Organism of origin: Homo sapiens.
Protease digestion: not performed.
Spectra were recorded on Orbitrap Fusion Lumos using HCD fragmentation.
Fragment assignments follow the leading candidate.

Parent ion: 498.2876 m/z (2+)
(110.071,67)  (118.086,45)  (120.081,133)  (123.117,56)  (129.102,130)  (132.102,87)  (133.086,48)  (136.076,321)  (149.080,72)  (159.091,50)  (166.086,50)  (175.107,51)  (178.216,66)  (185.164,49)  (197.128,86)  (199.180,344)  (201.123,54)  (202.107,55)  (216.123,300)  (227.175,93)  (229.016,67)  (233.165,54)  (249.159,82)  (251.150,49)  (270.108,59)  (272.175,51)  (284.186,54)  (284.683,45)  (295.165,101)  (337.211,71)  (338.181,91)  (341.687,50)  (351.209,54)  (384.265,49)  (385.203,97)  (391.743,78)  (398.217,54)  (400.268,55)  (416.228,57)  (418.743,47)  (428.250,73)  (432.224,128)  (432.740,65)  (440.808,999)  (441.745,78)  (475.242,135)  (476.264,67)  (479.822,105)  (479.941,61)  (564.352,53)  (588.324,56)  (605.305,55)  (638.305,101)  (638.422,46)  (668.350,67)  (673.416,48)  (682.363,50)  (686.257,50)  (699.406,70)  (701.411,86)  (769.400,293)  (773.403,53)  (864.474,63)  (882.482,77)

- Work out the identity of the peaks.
  y1+ 132.10
y2+ 295.17
y3+ 432.22
y5+ 682.36
y5++ 341.69
y6+ 769.40
y6++ 385.20
y7+ 882.48
y7++ 441.75
b2+ 227.18
b5+ 564.35
b6+ 701.41
b6++ 351.21
b7+ 864.47
b7++ 432.74
a2+ 199.18
a6+ 673.42
int LSH 338.18
int SHLH 475.24
imm. H 110.07
imm. Y 136.08

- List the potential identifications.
  1. LLSHLHYL - confident